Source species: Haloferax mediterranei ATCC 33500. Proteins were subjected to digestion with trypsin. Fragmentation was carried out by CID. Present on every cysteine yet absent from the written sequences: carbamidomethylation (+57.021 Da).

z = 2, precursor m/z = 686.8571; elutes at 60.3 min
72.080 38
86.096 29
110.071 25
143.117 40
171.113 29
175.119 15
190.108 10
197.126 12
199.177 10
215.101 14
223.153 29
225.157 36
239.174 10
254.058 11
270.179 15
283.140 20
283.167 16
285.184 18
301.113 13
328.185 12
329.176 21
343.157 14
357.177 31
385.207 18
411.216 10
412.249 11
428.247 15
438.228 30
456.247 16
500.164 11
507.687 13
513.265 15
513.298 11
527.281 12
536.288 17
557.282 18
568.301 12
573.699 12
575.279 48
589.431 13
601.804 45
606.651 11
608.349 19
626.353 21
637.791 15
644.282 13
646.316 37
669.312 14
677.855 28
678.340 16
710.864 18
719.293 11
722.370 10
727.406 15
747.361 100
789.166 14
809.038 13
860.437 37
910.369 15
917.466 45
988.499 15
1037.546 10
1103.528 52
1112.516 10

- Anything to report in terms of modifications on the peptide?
  None.

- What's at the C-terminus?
  It is arginine (R).

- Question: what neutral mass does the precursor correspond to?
  The calculation (m/z − 1.00728) × 2 returns 1371.700 Da.

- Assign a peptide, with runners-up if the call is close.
    GLVDAGLTAGDIDR - 99%

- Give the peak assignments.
  imm(V)	72.080
imm(L/I)	86.096
a2	143.117
b2	171.113
y1	175.119
internal VD	215.101
b3	270.179
internal LVD	328.185
internal DAGL	357.177
b4	385.207
a5	428.247
b5-H2O	438.228
b5	456.247
b6	513.265
y5	575.279
y12++	601.804
b7	626.353
y6	646.316
precursor-H2O++	677.855
precursor-NH3++	678.340
b8	727.406
y7	747.361
y8	860.437
y9	917.466
y10	988.499
y11	1103.528

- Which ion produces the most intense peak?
  What appears at m/z 747.361 is y7, namely the last 7 residues (TAGDIDR), charge 1+.

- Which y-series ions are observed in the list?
  y1, y5, y6, y7, y8, y9, y10, y11 and y12.

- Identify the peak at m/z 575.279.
  Ion: y5. m/z: 575.279. Corresponds to the last 5 residues (GDIDR), charge 1+.